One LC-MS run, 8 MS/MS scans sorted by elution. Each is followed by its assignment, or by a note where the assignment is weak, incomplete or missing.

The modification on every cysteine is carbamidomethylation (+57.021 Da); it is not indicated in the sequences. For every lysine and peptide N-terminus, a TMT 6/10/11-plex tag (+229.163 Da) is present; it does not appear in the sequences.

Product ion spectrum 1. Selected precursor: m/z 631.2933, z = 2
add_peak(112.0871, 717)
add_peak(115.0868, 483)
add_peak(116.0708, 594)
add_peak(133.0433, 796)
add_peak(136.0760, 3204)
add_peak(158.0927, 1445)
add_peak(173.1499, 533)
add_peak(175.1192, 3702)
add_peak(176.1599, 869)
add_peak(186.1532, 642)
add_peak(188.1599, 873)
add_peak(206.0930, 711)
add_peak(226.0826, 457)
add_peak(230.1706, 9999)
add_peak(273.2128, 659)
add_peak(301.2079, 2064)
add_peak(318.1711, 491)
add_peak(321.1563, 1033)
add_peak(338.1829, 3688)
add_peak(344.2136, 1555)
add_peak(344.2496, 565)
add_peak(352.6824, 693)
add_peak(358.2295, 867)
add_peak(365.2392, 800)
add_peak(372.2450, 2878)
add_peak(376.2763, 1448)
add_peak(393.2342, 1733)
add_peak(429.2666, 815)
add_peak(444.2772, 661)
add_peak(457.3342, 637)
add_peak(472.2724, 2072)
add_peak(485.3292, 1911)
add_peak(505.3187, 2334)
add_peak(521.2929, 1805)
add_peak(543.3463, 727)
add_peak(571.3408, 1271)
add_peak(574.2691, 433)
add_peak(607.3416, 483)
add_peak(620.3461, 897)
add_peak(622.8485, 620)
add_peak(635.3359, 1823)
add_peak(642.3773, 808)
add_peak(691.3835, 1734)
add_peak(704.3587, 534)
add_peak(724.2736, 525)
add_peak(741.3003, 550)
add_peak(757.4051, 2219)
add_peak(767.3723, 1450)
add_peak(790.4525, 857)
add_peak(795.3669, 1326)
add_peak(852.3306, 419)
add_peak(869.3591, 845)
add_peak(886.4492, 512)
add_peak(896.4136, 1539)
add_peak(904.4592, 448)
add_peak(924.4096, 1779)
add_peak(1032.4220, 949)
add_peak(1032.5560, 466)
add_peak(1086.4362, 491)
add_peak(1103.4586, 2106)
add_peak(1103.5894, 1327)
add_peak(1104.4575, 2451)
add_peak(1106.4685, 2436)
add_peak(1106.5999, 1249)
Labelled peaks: y1 +R 175.1192, y2 +Y 338.1829, y5 +NCE 741.3003, y6 +Q 869.3591, b1 +Y 393.2342, b2 +Q 521.2929, b3 +N 635.3359, b4 +C 795.3669, b5 +E 924.4096, y1-NH3 158.0927, y2-NH3 321.1563, y5-NH3 724.2736, y6-NH3 852.3306, a1 365.2392, a3 607.3416, a4 767.3723, a5 896.4136, Imm-R-NH3 112.0871, Imm-C(cam) 133.0433, Imm-Y 136.0760, cleaved tag 230.1706
Match: YQNCEYR 90%
Error: -3.1 ppm; Species: Saccharomyces cerevisiae; Neutral mass: 1260.572 Da

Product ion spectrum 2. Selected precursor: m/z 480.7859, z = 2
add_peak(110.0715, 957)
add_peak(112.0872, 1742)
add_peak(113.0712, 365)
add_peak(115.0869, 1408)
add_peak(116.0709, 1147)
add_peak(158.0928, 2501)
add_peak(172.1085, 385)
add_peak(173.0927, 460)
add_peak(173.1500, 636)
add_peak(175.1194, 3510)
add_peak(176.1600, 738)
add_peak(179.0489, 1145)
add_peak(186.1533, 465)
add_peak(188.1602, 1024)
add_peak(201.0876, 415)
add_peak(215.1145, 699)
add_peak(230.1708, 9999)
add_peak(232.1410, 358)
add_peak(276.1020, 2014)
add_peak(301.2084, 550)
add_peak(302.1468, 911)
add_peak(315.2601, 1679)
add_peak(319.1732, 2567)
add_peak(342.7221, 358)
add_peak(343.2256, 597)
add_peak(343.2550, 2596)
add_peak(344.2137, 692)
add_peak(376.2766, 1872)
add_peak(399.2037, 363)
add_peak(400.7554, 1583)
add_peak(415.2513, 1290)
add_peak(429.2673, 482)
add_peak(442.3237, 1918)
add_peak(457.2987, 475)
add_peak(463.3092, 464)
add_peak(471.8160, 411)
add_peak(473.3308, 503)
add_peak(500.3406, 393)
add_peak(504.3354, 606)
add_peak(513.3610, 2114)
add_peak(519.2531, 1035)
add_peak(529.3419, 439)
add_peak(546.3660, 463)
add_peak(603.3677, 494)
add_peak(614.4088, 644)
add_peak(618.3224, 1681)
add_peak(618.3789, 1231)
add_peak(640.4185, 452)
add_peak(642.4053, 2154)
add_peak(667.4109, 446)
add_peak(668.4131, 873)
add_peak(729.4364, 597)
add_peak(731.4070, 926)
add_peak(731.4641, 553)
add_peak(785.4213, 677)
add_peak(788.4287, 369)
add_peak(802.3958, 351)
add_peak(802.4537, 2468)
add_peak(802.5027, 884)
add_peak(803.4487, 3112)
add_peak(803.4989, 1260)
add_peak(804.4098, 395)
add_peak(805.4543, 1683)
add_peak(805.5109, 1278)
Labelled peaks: y1 +R 175.1194, y2 +G 232.1410, y3 +S 319.1732, y5 +AE 519.2531, y6 +V 618.3224, b1 +L 343.2550, b2 +V 442.3237, b3 +A 513.3610, b4 +E 642.4053, b5 +S 729.4364, y1-NH3 158.0928, y2-NH3 215.1145, y3-NH3 302.1468, a1 315.2601, a4 614.4088, Imm-R-NH3 112.0872, cleaved tag 230.1708
Match: LVAESGR 80%
Neutral mass: 959.557 Da

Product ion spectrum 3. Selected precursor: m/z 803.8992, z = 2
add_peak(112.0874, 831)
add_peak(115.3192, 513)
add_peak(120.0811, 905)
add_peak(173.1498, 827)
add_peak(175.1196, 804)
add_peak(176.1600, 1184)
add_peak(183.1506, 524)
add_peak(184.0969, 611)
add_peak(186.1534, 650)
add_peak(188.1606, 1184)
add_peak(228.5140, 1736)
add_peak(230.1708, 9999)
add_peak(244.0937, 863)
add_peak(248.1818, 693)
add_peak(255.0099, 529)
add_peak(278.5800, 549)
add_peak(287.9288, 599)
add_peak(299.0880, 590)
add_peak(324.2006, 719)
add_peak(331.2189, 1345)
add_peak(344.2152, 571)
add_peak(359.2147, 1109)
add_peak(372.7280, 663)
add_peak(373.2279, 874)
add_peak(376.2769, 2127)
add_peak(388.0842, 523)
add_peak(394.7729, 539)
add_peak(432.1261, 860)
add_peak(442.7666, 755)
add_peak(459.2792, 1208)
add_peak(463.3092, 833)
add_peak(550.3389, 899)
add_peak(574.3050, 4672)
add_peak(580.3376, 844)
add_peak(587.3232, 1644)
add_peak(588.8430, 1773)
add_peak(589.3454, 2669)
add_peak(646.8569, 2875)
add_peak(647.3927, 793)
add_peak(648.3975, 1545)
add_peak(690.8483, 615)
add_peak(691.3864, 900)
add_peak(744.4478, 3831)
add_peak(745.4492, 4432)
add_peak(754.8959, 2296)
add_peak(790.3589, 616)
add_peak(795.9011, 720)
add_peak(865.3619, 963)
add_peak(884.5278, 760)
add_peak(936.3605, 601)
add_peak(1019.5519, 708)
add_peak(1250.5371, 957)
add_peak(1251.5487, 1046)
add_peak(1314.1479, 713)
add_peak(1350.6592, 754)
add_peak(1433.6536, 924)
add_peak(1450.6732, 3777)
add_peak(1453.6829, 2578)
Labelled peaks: no ion series assigned
Match: no confident match
Neutral mass: 1605.784 Da

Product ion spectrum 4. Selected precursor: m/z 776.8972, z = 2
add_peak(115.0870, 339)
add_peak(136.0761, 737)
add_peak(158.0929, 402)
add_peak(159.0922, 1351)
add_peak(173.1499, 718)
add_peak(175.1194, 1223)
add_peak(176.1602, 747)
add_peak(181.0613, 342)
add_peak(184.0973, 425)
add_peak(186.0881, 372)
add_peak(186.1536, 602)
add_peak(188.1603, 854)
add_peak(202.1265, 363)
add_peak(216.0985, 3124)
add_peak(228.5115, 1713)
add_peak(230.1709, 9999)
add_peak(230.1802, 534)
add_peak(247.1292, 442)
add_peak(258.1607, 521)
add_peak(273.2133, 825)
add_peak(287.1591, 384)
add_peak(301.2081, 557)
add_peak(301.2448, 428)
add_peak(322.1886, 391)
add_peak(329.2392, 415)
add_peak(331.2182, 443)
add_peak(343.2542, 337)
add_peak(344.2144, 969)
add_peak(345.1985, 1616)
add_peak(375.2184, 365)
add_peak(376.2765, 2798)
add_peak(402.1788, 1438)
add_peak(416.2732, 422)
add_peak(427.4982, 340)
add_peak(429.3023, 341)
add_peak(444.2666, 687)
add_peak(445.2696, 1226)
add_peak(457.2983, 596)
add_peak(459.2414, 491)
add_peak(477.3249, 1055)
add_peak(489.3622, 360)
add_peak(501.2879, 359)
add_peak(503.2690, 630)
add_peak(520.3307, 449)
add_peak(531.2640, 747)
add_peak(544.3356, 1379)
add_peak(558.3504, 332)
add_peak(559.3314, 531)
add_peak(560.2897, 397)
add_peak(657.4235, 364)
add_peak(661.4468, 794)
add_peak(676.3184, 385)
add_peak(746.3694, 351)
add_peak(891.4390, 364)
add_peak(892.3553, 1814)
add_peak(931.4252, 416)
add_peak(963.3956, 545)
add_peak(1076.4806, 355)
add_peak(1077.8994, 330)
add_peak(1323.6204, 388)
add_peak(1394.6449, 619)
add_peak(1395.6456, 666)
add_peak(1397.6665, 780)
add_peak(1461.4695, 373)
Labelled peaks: y1 +K 376.2765, y2 +T 477.3249, y4 +AI 661.4468, b1 +D 345.1985, b3 +GE 531.2640, b6 +MDD 892.3553, b7 +A 963.3956, b8 +I 1076.4806, a3 503.2690, cleaved tag 230.1709
Match: DGEMDDAITK 80%
Neutral mass: 1551.780 Da

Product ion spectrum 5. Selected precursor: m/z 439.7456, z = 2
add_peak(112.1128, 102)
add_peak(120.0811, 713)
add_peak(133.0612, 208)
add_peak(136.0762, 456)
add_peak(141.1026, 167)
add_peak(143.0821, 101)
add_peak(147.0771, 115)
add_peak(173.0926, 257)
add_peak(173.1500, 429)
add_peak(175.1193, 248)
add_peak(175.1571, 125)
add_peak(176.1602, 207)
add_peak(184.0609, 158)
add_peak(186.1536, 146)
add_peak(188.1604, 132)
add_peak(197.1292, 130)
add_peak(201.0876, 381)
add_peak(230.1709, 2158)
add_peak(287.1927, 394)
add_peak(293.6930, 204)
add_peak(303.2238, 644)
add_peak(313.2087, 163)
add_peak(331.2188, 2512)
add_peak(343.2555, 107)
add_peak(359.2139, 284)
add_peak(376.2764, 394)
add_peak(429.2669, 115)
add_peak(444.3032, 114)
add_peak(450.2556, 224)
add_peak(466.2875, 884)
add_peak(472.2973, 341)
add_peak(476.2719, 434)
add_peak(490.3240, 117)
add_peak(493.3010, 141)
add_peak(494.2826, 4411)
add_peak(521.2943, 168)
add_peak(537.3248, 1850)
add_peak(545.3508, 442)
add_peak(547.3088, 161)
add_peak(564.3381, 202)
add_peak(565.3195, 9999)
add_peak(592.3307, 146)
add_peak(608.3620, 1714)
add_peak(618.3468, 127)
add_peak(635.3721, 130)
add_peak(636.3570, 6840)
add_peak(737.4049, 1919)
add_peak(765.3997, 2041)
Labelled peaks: no ion series assigned
Match: none found
Neutral mass: 877.477 Da

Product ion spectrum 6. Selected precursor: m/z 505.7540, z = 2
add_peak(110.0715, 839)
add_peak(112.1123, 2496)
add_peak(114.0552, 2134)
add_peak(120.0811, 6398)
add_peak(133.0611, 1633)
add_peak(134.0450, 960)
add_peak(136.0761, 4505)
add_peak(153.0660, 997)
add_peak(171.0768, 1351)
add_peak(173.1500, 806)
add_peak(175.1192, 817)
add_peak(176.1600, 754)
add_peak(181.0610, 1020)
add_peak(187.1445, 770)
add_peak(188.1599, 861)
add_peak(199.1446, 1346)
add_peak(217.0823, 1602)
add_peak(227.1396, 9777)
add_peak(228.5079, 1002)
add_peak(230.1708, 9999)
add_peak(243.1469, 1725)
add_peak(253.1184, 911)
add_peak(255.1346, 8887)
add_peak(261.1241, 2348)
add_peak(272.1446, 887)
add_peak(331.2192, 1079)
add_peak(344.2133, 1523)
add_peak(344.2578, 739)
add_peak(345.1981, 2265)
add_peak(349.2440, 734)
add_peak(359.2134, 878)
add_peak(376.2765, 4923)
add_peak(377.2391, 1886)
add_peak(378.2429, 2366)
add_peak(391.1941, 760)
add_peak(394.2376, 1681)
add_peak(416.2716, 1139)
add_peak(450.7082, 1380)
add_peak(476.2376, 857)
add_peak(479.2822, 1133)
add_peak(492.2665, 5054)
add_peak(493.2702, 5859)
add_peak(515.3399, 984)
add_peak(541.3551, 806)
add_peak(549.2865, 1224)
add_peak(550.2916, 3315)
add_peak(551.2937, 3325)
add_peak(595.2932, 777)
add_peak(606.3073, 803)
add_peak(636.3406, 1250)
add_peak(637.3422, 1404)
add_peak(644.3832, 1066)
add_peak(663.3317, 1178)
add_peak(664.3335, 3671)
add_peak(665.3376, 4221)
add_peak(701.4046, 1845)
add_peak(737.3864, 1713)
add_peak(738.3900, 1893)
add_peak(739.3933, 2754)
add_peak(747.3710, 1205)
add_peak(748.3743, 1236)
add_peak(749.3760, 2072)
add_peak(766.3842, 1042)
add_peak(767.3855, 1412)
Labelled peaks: no ion series assigned
Match: no peptide assigned
Neutral mass: 1009.493 Da

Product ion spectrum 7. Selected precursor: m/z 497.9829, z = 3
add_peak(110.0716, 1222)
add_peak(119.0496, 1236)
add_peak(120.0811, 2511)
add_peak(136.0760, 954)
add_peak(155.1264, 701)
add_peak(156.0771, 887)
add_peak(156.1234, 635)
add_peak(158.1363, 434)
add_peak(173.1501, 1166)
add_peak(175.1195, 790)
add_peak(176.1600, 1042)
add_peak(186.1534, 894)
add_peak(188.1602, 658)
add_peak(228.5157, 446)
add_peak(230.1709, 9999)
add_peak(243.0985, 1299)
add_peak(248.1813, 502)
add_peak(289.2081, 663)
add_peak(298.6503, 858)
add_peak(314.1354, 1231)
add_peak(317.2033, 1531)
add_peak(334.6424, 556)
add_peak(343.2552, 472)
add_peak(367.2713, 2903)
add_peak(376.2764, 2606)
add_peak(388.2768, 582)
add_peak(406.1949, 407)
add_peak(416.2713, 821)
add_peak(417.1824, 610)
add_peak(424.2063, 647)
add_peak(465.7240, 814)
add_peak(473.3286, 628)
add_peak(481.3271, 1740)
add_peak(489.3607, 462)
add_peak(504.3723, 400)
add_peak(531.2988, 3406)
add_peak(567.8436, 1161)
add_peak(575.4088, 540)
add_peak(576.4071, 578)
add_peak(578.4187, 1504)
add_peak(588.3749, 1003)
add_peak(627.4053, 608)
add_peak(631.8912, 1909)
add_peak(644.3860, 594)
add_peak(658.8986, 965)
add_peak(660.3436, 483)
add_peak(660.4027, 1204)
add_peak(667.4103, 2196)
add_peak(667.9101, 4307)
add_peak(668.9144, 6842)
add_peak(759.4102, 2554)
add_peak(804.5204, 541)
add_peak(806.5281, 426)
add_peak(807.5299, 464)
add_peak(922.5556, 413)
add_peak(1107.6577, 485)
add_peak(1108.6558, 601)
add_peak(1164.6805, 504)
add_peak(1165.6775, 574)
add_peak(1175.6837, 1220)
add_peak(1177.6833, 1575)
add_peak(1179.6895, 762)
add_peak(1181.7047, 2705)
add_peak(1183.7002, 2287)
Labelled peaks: y1 +K 376.2764, y2²⁺ +K 367.2713, b2 +VS 416.2713, b4 +LD 644.3860, b5 +D 759.4102, a2 388.2768, cleaved tag 230.1709
Match: VSLDDKK 50%; alternatively SDVKDIK 5%
Neutral mass: 1490.927 Da

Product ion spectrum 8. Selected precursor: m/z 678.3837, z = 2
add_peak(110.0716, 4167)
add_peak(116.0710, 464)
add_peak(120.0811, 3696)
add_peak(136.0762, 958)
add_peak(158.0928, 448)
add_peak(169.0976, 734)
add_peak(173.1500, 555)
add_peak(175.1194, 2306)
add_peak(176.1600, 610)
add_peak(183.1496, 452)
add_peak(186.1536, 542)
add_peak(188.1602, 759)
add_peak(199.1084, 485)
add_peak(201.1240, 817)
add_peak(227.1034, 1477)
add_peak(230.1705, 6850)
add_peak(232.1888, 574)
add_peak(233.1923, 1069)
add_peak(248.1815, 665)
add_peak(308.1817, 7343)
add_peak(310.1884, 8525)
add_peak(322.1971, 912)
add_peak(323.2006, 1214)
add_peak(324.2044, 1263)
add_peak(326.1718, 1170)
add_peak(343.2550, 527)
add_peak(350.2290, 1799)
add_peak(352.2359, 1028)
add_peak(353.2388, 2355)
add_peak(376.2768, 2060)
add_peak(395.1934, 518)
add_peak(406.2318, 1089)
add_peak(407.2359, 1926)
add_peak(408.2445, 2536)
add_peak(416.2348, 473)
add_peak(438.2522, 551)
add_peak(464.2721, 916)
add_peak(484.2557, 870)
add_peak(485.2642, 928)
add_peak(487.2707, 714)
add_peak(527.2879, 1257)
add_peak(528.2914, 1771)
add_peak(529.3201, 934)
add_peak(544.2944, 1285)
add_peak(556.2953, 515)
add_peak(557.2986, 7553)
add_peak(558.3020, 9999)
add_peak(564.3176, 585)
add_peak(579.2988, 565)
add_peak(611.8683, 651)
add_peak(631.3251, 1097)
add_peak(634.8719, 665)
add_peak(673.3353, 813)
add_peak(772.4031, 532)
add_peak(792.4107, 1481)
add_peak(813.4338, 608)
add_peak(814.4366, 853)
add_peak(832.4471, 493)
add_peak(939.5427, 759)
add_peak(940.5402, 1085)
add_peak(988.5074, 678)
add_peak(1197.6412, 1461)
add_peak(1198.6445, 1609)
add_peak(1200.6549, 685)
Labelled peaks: no ion series assigned
Match: no reliable match
Neutral mass: 1354.753 Da

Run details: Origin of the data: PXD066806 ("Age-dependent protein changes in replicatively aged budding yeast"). Sample: Saccharomyces cerevisiae. Nuclei isolated with a kit, bead-beaten in urea buffer, reduced, alkylated, methanol/chloroform precipitated, trypsin digested, C18 desalted, TMT labelled and pooled; nano C18 LC, 2 h gradient, Q Exactive HF-X, HCD MS2. The sample: strain: BY4743 (diploid); material: isolated nuclei. Digestion protease: trypsin.